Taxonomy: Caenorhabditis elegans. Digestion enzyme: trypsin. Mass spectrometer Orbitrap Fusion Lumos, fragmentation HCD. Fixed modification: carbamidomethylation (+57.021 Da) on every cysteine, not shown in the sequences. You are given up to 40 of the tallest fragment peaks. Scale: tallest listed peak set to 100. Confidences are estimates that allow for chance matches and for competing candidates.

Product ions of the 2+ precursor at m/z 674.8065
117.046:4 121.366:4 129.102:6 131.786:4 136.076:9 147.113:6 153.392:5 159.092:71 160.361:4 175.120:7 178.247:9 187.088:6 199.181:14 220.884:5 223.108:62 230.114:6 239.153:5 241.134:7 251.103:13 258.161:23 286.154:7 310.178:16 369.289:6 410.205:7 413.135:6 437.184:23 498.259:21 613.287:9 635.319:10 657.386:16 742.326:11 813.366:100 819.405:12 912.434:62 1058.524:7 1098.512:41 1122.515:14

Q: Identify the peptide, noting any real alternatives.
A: {"SYWVAEDSTYK": "99%"}

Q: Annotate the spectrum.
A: y1-H2O = 129.102 | Y immonium = 136.076 | y1 = 147.113 | W immonium = 159.092 | a2 = 223.108 | b2 = 251.103 | internal WV-CO = 258.161 | internal WV = 286.154 | y2 = 310.178 | b3 = 437.184 | y4 = 498.259 | y5 = 613.287 | y6 = 742.326 | y7 = 813.366 | y8 = 912.434 | y9 = 1098.512

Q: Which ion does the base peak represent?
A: Ion: y7. m/z: 813.366. Corresponds to the last 7 residues (AEDSTYK), charge 1+.

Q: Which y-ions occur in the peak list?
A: y1, y2, y4, y5, y6, y7, y8 and y9.

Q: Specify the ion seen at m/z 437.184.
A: What appears at m/z 437.184 is b3, namely the first 3 residues (SYW), charge 1+.

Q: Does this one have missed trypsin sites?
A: None.